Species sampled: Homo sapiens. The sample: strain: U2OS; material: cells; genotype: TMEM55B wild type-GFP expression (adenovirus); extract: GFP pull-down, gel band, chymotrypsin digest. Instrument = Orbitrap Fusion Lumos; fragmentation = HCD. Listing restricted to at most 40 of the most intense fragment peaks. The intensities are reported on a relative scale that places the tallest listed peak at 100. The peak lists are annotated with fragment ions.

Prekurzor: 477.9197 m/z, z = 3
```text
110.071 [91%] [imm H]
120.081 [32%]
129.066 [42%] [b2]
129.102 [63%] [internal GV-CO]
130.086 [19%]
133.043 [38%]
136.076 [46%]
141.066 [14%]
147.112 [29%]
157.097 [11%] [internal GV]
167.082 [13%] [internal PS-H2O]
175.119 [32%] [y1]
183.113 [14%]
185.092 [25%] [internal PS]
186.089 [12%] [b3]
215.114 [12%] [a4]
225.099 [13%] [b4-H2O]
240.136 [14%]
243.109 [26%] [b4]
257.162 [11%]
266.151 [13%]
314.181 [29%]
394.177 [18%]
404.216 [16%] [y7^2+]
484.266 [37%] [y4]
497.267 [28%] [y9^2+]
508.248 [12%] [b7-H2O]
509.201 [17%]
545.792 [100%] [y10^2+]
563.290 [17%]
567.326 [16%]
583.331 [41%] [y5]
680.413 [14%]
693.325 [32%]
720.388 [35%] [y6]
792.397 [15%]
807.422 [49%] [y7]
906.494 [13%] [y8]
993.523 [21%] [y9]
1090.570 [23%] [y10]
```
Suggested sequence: GAGGVPSVSHVTHAR [99%]
Modified residues: none; Chemical formula: C60H98N22O19; Error: -0.4 ppm; Explained intensity: 65%; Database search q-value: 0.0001; Order not fixed by the main ion series: G1-A2, T12-A14